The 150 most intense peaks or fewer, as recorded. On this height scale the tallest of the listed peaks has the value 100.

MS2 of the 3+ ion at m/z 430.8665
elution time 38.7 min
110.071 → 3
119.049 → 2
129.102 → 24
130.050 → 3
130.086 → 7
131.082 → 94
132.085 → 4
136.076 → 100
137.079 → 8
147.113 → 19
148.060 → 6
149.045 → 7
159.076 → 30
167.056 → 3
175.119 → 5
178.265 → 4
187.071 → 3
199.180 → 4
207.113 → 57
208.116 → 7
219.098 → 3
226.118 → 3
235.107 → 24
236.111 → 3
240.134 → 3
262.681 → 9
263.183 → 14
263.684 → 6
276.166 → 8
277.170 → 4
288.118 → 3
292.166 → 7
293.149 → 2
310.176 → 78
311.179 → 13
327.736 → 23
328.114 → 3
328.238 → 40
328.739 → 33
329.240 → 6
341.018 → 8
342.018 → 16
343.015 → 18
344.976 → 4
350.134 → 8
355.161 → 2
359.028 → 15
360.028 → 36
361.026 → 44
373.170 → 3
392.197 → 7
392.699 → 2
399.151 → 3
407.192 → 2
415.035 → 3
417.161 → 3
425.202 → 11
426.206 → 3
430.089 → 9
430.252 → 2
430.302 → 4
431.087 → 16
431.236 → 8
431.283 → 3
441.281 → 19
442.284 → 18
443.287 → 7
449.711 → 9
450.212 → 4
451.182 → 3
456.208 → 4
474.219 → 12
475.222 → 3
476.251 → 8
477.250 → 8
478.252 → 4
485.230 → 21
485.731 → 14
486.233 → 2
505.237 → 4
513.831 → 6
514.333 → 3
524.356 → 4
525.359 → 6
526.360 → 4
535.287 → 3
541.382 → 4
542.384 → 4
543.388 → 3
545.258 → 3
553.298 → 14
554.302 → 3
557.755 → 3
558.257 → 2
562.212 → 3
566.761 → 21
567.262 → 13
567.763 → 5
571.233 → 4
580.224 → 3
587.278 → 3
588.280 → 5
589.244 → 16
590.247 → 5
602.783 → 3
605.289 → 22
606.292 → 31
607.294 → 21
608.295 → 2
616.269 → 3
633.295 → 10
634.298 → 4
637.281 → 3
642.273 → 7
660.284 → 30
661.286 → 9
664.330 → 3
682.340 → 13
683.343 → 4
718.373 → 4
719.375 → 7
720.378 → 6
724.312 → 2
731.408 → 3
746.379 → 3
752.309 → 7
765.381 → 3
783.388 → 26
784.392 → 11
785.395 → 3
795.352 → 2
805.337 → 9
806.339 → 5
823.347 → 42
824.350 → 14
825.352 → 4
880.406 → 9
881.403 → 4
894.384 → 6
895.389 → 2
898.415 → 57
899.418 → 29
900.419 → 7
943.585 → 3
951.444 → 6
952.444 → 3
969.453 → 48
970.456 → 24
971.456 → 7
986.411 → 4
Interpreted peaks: 136.076 = Imm-Y, 131.082 = a(2), 310.176 = y(2), 898.415 = y(7), 207.113 = AY-CO internal, 969.453 = y(8), 159.076 = b(2), 899.418 = y(7) 13C, 783.388 = y(6), 235.107 = AY internal, 970.456 = y(8) 13C, 129.102 = y(1)-H2O, 485.230 = y(8)++, 566.761 = y(9)++, 147.113 = y(1), 485.731 = y(8)++ 13C, 553.298 = y(4), 567.262 = y(9)++ 13C, 682.340 = y(5), 311.179 = y(2) 13C, 474.219 = N(deam)TEK internal, 784.392 = y(6) 13C, 425.202 = y(3), 880.406 = y(7)-H2O, 449.711 = y(7)++, 350.134 = YAN(deam) internal, 137.079 = Imm-Y 13C, 292.166 = y(2)-H2O, 208.116 = AY-CO internal 13C, 130.086 = y(1)-NH3, 392.197 = y(6)++, 900.419 = y(7) 13C2, 971.456 = y(8) 13C2, 951.444 = y(8)-H2O, 567.763 = y(9)++ 13C2, 881.403 = y(7)-H2O 13C, 132.085 = a(2) 13C, 450.212 = y(7)++ 13C, 683.343 = y(5) 13C, 557.755 = y(9)-H2O++, 187.071 = AN(deam) internal, 785.395 = y(6) 13C2, 664.330 = y(5)-H2O, 288.118 = AN(deam)T internal, 475.222 = N(deam)TEK internal 13C, 554.302 = y(4) 13C, 952.444 = y(8)-H2O 13C, 417.161 = AN(deam)TE internal, 373.170 = EKD internal, 535.287 = y(4)-H2O, 451.182 = YAN(deam)T internal, 236.111 = AY internal 13C, 426.206 = y(3) 13C, 765.381 = y(6)-H2O, 486.233 = y(8)++ 13C2, 355.161 = EKD-H2O internal, 558.257 = y(9)-H2O++ 13C, 407.192 = y(3)-H2O, 293.149 = y(2)-NH3, 392.699 = y(6)++ 13C
What it could be:
* SAYAN(deam)TEKDYK (99%)
Modified residues: deamidation on N5
Molecular formula: C56H83N13O22
Calculated mass: 1289.5776 Da
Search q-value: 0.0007
Protein's organism: Saccharomyces cerevisiae
Neutral mass: 1289.578 Da
Order not shown by the fragments: S1-A2

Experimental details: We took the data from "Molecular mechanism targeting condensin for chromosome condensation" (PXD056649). Sample source (organism): Saccharomyces cerevisiae. Recorded for this sample: material: recombinant full-length Sgo1 with condensin holo-complex; treatment: BS3 crosslinking; extract: gel band, GluC then trypsin digest. Digestion of the proteins employed trypsin. The data come from Orbitrap Fusion Lumos.